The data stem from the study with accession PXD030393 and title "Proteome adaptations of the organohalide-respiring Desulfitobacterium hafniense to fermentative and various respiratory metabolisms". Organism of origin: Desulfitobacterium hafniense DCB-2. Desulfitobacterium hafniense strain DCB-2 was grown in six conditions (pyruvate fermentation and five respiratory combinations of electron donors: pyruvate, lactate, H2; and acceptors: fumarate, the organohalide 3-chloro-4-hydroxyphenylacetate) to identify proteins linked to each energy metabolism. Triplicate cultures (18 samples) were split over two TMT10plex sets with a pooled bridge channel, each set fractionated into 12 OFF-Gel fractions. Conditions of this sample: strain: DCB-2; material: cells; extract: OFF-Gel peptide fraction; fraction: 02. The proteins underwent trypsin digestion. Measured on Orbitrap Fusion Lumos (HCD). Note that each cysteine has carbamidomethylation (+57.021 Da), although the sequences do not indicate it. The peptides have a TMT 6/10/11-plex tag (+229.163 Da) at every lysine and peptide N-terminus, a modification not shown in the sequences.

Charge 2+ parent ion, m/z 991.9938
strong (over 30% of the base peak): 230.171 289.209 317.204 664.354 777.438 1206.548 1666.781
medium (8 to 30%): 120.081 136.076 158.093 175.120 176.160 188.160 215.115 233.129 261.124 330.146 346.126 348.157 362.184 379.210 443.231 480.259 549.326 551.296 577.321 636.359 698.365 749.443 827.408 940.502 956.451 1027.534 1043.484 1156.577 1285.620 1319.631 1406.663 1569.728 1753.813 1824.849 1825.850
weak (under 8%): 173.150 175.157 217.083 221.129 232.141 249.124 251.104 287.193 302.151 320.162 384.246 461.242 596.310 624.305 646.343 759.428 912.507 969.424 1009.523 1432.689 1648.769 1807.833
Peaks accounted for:
175.120  y1 +R
232.141  y2 +G
379.210  y3 +F
480.259  y4 +T
551.296  y5 +A
698.365  y6 +F
827.408  y7 +E
956.451  y8 +E
1043.484  y9 +S
1206.548  y10 +Y
1319.631  y11 +L
1406.663  y12 +S
1569.728  y13 +Y
1666.781  y14 +P
317.204  b1 +S
577.321  b3 +PY
664.354  b4 +S
777.438  b5 +L
940.502  b6 +Y
1027.534  b7 +S
1156.577  b8 +E
1285.620  b9 +E
1432.689  b10 +F
158.093  y1-NH3
215.115  y2-NH3
362.184  y3-NH3
1648.769  y14-H2O
646.343  b4-H2O
759.428  b5-H2O
1009.523  b7-H2O
289.209  a1
549.326  a3
636.359  a4
749.443  a5
912.507  a6
217.083  int. SE
221.129  int. TF-CO
233.129  int. PY-CO
249.124  int. TF
251.104  int. YS
261.124  int. PY
302.151  int. FAT-H2O
320.162  int. FAT
330.146  int. PYS-H2O
346.126  int. SEE
348.157  int. PYS
461.242  int. PYSL
624.305  int. PYSLY
120.081  imm. F
136.076  imm. Y
230.171  cleaved tag
Peptide call: SPYSLYSEEFATFGR
Chance of being right: 99%
Precursor error: +5.3 ppm | Share of listed intensity explained: 89% | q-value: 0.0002 | Species: Desulfitobacterium hafniense | Observed mass: 1981.973 Da